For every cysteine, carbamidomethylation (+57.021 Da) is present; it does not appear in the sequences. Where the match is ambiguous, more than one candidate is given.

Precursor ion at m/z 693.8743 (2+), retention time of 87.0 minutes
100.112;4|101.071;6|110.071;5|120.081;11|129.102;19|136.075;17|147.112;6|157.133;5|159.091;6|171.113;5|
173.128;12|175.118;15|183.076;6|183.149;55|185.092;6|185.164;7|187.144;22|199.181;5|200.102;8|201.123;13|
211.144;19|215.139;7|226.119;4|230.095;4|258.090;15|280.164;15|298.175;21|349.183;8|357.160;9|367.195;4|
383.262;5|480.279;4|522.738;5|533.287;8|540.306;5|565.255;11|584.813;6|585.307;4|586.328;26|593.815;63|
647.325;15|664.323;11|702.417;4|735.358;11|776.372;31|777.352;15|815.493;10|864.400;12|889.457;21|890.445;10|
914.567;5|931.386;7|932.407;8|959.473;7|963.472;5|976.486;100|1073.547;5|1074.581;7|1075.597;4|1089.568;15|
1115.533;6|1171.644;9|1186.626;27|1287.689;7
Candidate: ISPISLENMQVR
Chance of being right: 99%
Precursor mass error: +0.3 ppm
Bond coverage: 8 of 11
Observed mass: 1385.734 Da
Peak labels:
ion	m/z
imm Q	101.07
a2	173.13
y1	175.12
PI-CO internal	183.15
SP internal	185.09
b2	201.12
PI internal	211.14
b3-H2O	280.16
b3	298.18
b5-H2O	480.28
y4	533.29
y10-H2O++	584.81
y10-NH3++	585.31
y10++	593.82
y5	647.33
y6	776.37
y7	889.46
y8	976.49
y9	1089.57
y10	1186.63

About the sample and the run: Sample conditions: organism: Loripes orbiculatus with symbionts (Candidatus Thiodiazotropha taylori, Shewanella sp.); material: gill tissue; setting: intertidal seagrass sediment. Protein digestion was performed with trypsin. Run on Q Exactive HF, fragmented with HCD.